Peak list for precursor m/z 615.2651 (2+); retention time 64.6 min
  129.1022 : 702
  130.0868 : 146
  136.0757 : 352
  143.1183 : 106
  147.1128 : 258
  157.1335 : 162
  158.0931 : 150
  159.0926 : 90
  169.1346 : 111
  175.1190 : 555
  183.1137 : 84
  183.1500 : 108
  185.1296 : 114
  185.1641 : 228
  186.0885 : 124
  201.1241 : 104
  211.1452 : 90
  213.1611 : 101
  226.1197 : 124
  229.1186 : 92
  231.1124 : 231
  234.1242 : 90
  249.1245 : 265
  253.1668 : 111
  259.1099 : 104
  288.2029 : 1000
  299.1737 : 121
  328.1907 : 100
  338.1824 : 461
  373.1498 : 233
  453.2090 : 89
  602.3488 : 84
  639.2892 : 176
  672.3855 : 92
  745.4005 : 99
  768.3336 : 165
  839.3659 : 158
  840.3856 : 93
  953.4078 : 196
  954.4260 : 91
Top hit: EFNAEWDYR (confident)
Molecular formula: C56H72N14O18
Precursor mass error: +0.6 ppm
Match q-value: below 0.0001
Precursor neutral mass: 1228.516 Da
Order taken from the database: E1-F2
Peak assignments: imm Y 136.08; y1-NH3 158.09; imm W 159.09; y1 175.12; a2 249.12; b2-H2O 259.11; y2 338.18; b3-H2O 373.15; y3 453.21; y4 639.29; y5 768.33; y6 839.37; y7 953.41

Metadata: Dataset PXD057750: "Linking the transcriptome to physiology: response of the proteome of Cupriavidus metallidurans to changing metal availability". Sample: Cupriavidus metallidurans CH34. Recorded for this sample: medium: Tris-buffered mineral salt medium with sodium gluconate. Proteins were proteolysed with trypsin. Data were collected with HCD fragmentation on Orbitrap Exploris 480.